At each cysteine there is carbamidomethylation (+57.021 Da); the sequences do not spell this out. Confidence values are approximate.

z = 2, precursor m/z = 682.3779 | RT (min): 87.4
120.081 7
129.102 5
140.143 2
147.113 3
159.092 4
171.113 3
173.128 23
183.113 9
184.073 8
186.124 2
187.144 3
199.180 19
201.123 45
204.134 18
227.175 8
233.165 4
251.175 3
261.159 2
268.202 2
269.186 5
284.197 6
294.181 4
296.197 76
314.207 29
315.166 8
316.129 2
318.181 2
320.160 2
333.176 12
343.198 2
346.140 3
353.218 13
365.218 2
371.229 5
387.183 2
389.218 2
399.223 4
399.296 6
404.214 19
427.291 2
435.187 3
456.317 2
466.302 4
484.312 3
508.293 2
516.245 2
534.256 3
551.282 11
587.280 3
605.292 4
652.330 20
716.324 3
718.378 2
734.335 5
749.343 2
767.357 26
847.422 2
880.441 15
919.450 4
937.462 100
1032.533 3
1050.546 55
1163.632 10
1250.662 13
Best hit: ISILGLDTFAEGK
ID confidence: almost certain, 99%
Mods: none
Monoisotopic mass: 1362.7395 Da
Bonds covered: 12 of 12
From protein: Aconitate hydratase, mitochondrial (A0A0F7SWH2)
Organism: Phaffia rhodozyma
Measured neutral mass: 1362.741 Da
Labelled peaks: 120.081 (F immonium), 129.102 (y1-H2O), 147.113 (y1), 171.113 (internal-LG), 173.128 (a2), 183.113 (b2-H2O), 186.124 (y2-H2O), 199.180 (internal-IL-CO), 201.123 (b2), 204.134 (y2), 227.175 (internal-IL), 284.197 (internal-ILG), 296.197 (b3-H2O), 314.207 (b3), 315.166 (y3-H2O), 320.160 (internal-TFA), 333.176 (y3), 371.229 (internal-SILG), 387.183 (y4-NH3), 399.223 (internal-LGLD), 399.296 (a4), 404.214 (y4), 427.291 (b4), 435.187 (internal-DTFA), 456.317 (a5), 466.302 (b5-H2O), 484.312 (b5), 534.256 (y5-NH3), 551.282 (y5), 652.330 (y6), 749.343 (y7-H2O), 767.357 (y7), 880.441 (y8), 919.450 (y9-H2O), 937.462 (y9), 1032.533 (y10-H2O), 1050.546 (y10), 1163.632 (y11), 1250.662 (y12)

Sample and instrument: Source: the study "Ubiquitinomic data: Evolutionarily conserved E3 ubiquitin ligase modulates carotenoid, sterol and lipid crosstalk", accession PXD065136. Derived from Phaffia rhodozyma. Protease for the digest: trypsin. Setup: Q Exactive HF-X, HCD.